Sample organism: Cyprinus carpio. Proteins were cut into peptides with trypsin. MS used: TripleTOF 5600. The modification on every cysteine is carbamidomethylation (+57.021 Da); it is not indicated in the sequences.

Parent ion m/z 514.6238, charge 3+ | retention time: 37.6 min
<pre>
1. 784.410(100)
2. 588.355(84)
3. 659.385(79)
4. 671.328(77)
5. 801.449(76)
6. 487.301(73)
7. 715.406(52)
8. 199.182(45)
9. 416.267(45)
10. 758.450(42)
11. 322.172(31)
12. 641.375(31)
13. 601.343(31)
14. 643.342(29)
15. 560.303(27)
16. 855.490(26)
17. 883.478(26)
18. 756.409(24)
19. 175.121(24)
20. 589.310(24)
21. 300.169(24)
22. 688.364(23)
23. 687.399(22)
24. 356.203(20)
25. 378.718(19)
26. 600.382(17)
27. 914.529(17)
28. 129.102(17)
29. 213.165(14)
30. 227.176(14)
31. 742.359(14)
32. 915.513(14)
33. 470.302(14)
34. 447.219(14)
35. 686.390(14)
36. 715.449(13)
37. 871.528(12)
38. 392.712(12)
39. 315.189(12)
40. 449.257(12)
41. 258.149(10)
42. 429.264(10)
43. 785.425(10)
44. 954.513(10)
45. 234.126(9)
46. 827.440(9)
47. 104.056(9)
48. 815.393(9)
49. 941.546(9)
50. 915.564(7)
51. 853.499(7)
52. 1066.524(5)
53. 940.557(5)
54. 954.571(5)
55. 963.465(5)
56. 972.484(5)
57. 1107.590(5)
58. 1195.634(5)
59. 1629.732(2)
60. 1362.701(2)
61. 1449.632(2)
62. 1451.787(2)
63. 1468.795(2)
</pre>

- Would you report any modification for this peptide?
  No modifications to list.

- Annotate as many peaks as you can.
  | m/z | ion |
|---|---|
| 784.41 | b7+ |
| 588.36 | y6+ |
| 659.39 | y7+ |
| 671.33 | b6+ |
| 487.30 | y5+ |
| 199.18 | internal IL-CO |
| 416.27 | y4+ |
| 758.45 | y8+ |
| 641.38 | y7-H2O+ |
| 855.49 | a8+ |
| 883.48 | b8+ |
| 175.12 | y1+ |
| 300.17 | y3-NH3+ |
| 227.18 | internal IL |
| 871.53 | y9+ |
| 392.71 | b7++ |
| 954.51 | b9+ |

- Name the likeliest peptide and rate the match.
  SGRCPILVATAVAAR
Probability correct: 0.99

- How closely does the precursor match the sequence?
  Taking 514.6242 as the calculated m/z, the error equals -0.8 ppm.

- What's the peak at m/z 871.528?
  m/z 871.528 = y9+; the last 9 residues (LVATAVAAR), charge 1+.

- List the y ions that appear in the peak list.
  y1, y4, y5, y6, y7, y8 and y9.

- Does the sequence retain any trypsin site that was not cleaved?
  1, C-terminal to R3.